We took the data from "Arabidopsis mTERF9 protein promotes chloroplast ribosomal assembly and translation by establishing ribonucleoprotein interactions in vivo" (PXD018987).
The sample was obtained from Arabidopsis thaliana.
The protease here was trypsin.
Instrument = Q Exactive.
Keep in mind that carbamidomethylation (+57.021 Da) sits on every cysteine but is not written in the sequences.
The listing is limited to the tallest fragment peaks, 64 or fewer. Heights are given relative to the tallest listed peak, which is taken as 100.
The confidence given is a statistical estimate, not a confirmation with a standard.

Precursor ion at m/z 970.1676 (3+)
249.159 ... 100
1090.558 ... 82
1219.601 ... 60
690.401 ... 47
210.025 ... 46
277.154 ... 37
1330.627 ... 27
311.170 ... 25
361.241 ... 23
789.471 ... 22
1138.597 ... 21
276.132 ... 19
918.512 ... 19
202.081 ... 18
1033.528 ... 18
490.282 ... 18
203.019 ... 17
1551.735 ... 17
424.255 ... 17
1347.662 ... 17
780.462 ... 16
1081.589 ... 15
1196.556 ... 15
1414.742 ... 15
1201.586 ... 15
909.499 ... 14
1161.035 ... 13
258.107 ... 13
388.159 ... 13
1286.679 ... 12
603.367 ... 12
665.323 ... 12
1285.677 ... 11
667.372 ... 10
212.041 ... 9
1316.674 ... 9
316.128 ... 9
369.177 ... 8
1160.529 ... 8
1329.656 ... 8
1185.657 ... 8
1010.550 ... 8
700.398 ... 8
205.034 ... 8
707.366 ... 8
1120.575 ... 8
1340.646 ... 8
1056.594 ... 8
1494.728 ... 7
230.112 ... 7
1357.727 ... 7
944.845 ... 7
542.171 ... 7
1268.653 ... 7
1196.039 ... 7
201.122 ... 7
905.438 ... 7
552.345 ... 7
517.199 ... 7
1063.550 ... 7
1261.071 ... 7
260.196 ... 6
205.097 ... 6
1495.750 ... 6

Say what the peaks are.
249.16	a2
1090.56	y10
1219.60	y11
690.40	y6
277.15	b2
1330.63	y12-17
311.17	internal PVN
361.24	y3
789.47	y7
276.13	internal FQ
918.51	y8
1033.53	y9
490.28	y4
1551.74	y14
424.26	internal LPVN
1347.66	y12
1414.74	b13
1201.59	y11-18
258.11	internal QE
1286.68	b11
603.37	y5
665.32	y12-18^2
667.37	internal PVNIKD
1316.67	y24^2
1329.66	y12-18
1185.66	b10
700.40	b6
1056.59	b9
1494.73	y13
230.11	internal TAG
1357.73	b12
201.12	internal SL
552.35	internal PVNIK
260.20	y2
205.10	internal GF

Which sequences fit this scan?
YLPVNIKDIETAGFQEGDEVSLETLK
Probability: 99%

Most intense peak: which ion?
m/z 249.159 is identified as a2, representing the first 2 residues (YL), charge 1+, minus CO.

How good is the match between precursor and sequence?
From the calculated m/z, 970.1657, an error of +1.9 ppm follows.

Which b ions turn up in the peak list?
b2, b6, b9, b10, b11, b12 and b13.

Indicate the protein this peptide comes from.
Large ribosomal subunit protein uL15c (RPL15, P25873), residues 158 to 183.